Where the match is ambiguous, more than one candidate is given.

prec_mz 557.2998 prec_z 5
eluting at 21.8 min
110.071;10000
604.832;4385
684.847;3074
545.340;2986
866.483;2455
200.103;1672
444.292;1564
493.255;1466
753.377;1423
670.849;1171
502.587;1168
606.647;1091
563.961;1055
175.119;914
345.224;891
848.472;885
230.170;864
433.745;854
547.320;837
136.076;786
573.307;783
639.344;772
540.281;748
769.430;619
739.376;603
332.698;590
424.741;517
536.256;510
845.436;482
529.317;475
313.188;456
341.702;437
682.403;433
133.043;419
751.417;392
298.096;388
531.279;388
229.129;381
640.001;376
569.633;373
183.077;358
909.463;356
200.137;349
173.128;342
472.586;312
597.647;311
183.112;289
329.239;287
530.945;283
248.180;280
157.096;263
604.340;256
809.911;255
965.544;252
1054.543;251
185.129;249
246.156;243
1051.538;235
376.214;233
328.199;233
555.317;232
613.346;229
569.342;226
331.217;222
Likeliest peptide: [TMT6plex]-VDEYK[TMT6plex]DC[Carbamidomethyl]HLAQVPSHTVVAR (prob. 99%)
PTMs: a TMT 6/10/11-plex tag on the N-terminus, a TMT 6/10/11-plex tag on K5 and carbamidomethylation on C7 | Chemical formula: C116[13C]8H198N32[15N]2O36S | Monoisotopic mass: 2781.4638 Da | Share of listed intensity explained: 81% | Source protein: Serotransferrin (TF, P02787) | Position in protein: 254-273 | Protein's organism: Homo sapiens | Precursor neutral mass: 2781.463 Da
Fragment assignments: y1+ = 175.119; y2+ = 246.156; y3+ = 345.224; y4+ = 444.292; y5+ = 545.340; y6+ = 682.403; y6++ = 341.702; y7+ = 769.430; y8+ = 866.483; y8++ = 433.745; y9+ = 965.544; b1+ = 329.239; b3+ = 573.307; b5++ = 547.320; b6++ = 604.832; b7++ = 684.847; b8++ = 753.377; b8+++ = 502.587; b9++ = 809.911; b9+++ = 540.281; b10++ = 845.436; b10+++ = 563.961; b11++ = 909.463; b11+++ = 606.647; y2-NH3+ = 229.129; y3-NH3+ = 328.199; y6-H2O++ = 332.698; y7-H2O+ = 751.417; y7-H2O++ = 376.214; y8-H2O+ = 848.472; y8-H2O++ = 424.741; internal-LA = 185.129; internal-AQ = 200.103; internal-C[Carbamidomethyl]H = 298.096; internal-LAQ = 313.188; imm. H = 110.071; imm. C(cam) = 133.043; imm. Y = 136.076; cleaved tag = 230.170

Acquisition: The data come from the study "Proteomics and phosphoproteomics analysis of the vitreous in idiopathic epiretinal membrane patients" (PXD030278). The sample comes from Homo sapiens. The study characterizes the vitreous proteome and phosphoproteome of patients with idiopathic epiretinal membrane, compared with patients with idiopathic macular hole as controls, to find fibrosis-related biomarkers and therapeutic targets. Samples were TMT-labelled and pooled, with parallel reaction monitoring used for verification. Sample conditions: material: vitreous humor. The peptides come from proteins digested with trypsin. Fragmentation was carried out by HCD, with Orbitrap Exploris 480 as the instrument.